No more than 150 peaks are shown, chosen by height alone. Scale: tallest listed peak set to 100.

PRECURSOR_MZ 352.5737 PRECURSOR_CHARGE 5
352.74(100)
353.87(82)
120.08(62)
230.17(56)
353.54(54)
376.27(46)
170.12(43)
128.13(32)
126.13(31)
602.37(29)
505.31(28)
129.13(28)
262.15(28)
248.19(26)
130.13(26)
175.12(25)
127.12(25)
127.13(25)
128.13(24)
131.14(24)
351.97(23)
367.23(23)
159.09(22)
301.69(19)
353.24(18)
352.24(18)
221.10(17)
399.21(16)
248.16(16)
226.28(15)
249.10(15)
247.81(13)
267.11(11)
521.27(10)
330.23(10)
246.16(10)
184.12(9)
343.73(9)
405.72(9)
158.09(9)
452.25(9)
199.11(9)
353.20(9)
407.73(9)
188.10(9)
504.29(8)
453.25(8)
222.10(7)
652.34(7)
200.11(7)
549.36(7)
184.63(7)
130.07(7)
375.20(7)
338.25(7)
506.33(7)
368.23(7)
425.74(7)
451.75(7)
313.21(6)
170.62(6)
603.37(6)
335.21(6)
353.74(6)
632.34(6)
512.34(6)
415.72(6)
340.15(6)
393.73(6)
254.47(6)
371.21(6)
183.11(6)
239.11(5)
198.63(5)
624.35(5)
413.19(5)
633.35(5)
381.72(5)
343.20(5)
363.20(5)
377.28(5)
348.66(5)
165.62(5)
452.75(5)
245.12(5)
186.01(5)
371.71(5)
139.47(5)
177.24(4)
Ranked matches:
1. [+229.1629]-HHQHFEEWHSR	high
Chemical formula: C76[13C]4H108N25[15N]O20
Error: -0.9 ppm
Share of listed intensity explained: 37%
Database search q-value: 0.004
Species: Homo sapiens
Measured neutral mass: 1757.832 Da
Residues whose order the peaks leave open: H4-W8
Peaks accounted for: 120.08 (imm. F), 126.13 (reporter), 127.12 (reporter), 127.13 (reporter), 128.13 (reporter), 128.13 (reporter), 129.13 (reporter), 130.13 (reporter), 131.14 (reporter), 158.09 (y1-NH3), 159.09 (imm. W), 175.12 (y1), 184.12 (b1²⁺), 200.11 (y3²⁺), 230.17 (cleaved tag), 245.12 (y2-NH3), 262.15 (y2), 348.66 (y5-H2O²⁺), 367.23 (b1), 368.23 (b1 isotope), 399.21 (y3), 413.19 (y6-H2O²⁺), 504.29 (b2), 632.34 (b3), 633.35 (b3 isotope)

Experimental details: Taxon: Homo sapiens. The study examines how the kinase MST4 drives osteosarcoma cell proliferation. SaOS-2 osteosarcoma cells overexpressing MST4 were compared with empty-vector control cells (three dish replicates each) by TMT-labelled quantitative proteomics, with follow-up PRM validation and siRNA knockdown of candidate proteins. Conditions of this sample: strain: SaOS-2; material: osteosarcoma cells; tmt mix: MST4 overexpression and empty vector control, three replicates each. The peptides result from digestion with trypsin. Precursors were fragmented using HCD; instrument: Orbitrap Fusion.